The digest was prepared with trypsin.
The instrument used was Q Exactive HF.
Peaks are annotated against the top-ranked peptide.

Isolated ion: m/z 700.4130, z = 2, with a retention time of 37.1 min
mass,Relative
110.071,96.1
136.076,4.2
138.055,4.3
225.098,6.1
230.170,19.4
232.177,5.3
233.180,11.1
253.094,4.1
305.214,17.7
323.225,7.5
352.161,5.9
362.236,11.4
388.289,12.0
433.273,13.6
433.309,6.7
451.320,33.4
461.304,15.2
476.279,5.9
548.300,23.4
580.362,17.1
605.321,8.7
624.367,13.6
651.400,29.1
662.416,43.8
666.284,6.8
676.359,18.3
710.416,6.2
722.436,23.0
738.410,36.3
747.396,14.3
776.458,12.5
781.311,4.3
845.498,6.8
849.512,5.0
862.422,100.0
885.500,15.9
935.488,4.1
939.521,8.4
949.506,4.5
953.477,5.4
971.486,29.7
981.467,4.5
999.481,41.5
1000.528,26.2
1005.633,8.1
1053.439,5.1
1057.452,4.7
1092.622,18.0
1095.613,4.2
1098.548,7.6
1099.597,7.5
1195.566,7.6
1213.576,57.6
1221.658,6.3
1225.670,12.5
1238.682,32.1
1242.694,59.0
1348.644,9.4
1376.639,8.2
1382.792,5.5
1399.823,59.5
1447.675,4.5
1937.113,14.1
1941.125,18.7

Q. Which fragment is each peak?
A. y1 +K[TMTpro] 451.320, y3 +PN 662.416, y4 +N 776.458, y5 +Y 939.521, b1 +[TMTpro]-G 362.236, b2 +V 461.304, b3 +Y 624.367, b4 +N 738.410, b6 +PN 949.506, a2 433.309, a4 710.416, precursor 1399.823, immonium Y 136.076, tag ion 305.214

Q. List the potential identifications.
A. {"[TMTpro]-GVYNPNK[TMTpro]": "95%"}

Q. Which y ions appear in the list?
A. y1, y3, y4 and y5.

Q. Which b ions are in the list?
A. b1, b2, b3, b4 and b6.